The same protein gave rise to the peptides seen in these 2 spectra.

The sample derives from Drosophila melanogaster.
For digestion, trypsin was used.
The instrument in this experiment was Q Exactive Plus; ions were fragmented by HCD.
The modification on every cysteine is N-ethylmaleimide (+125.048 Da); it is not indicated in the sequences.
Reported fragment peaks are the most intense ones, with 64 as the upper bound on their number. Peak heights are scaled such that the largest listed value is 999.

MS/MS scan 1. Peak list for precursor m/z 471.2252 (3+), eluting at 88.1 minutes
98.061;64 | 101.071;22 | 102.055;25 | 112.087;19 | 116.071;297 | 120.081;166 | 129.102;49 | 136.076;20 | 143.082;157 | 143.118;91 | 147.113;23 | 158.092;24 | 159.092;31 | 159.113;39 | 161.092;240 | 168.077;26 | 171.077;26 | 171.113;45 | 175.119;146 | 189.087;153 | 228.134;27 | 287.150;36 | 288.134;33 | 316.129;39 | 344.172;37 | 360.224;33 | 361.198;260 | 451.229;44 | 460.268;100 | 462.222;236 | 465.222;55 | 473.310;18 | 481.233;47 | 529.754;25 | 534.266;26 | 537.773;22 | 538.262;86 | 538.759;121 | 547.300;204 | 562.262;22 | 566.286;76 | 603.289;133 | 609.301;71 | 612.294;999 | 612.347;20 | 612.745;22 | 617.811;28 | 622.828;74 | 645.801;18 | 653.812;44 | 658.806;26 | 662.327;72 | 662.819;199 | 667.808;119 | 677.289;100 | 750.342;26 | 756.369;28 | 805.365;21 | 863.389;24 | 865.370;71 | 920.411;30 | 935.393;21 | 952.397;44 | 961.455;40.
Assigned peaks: 102.055 is imm E, 112.087 is imm R-NH3, 120.081 is imm F, 158.092 is y1-NH3, 159.092 is imm W, 161.092 is a2, 171.077 is b2-H2O, 175.119 is y1, 189.087 is b2, 344.172 is y2-NH3, 361.198 is y2, 460.268 is y3, 465.222 is prec-H2O^3, 529.754 is y8-H2O^2, 534.266 is TFRE internal, 538.759 is y8^2, 547.300 is y4, 562.262 is FREE internal, 603.289 is b5-H2O, 612.294 is y9^2, 653.812 is y10-H2O^2, 662.327 is y5, 662.819 is y10^2, 750.342 is b6, 865.370 is b7, 920.411 is y7, 952.397 is b8
Proposed sequence: STFREEDSVWR
Certainty: 99%
Runners-up: none close

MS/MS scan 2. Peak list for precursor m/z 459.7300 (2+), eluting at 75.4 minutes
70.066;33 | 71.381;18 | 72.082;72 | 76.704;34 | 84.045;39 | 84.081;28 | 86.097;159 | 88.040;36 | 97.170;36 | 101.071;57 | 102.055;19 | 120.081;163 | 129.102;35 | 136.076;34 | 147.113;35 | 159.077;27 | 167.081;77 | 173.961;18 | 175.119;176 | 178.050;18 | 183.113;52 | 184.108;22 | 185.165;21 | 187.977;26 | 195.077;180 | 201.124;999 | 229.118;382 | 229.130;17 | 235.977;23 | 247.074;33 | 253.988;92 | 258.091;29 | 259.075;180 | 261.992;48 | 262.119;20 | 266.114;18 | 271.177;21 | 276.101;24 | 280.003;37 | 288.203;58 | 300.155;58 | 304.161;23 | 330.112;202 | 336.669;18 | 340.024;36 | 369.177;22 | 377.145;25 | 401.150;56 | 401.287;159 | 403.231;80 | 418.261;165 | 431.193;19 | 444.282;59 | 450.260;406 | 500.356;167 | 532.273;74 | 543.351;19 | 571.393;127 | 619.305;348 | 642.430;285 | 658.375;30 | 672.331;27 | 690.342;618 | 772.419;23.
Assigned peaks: 72.082 is imm V, 84.045 is imm E-H2O, 86.097 is imm L/I, 88.040 is a1, 102.055 is imm E, 159.077 is AS internal, 175.119 is y1, 201.124 is a2, 229.118 is b2, 300.155 is b3, 304.161 is y2, 336.669 is y6-H2O^2, 369.177 is b4-H2O, 403.231 is y3, 532.273 is y4, 619.305 is y5, 672.331 is y6-H2O, 690.342 is y6
Proposed sequence: DLASEVER
Certainty: 99%
Runners-up: none close
Probable second peptide in the scan: QM[Oxidation]AAVLLR, charge 2, m/z 459.27; its peaks: 276.101 is b2, 288.203 is y2, 401.287 is y3, 500.356 is y4, 571.393 is y5, 642.430 is y6

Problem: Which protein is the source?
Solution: AP-1 complex subunit gamma (AP-1gamma, Q7KVR8).

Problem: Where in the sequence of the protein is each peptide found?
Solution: STFREEDSVWR (77-87), DLASEVER (178-185).

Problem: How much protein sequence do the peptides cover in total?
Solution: 19 of 982 residues, which is 2%.